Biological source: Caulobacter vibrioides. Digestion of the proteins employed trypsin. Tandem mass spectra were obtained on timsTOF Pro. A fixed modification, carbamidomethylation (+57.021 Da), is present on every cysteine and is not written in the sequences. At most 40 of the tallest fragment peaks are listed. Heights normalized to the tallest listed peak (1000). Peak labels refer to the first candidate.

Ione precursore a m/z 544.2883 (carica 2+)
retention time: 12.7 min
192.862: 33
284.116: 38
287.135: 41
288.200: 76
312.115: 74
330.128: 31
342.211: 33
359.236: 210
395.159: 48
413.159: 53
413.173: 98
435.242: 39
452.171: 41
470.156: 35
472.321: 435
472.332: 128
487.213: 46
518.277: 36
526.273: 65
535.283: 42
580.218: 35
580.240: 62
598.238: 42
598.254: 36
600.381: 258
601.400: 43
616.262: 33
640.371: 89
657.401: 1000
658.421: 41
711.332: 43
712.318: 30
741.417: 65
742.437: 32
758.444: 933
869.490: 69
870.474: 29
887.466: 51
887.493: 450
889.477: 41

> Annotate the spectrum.
y6 at 657.401, y7 at 758.444, y8 at 887.493, y4 at 472.321, y5 at 600.381, y3 at 359.236, b4-H2O at 413.173, y6-NH3 at 640.371, y2 at 288.200, b3-H2O at 312.115, y8-H2O at 869.490, y7-NH3 at 741.417, b7-H2O at 711.332, precursor-H2O²⁺ at 535.283, internal-TGQ at 287.135, y8-H2O²⁺ at 435.242, b6-H2O at 598.254, y3-NH3 at 342.211, b6 at 616.262, b3 at 330.128, b7-NH3 at 712.318, y8-NH3 at 870.474

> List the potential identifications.
EAETGQLALR - 99%

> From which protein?
Threonine--tRNA ligase (thrS, Q9AAX8), residues 606 to 615.

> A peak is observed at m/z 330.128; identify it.
m/z 330.128 corresponds to b3, i.e. the first 3 residues (EAE), charge 1+.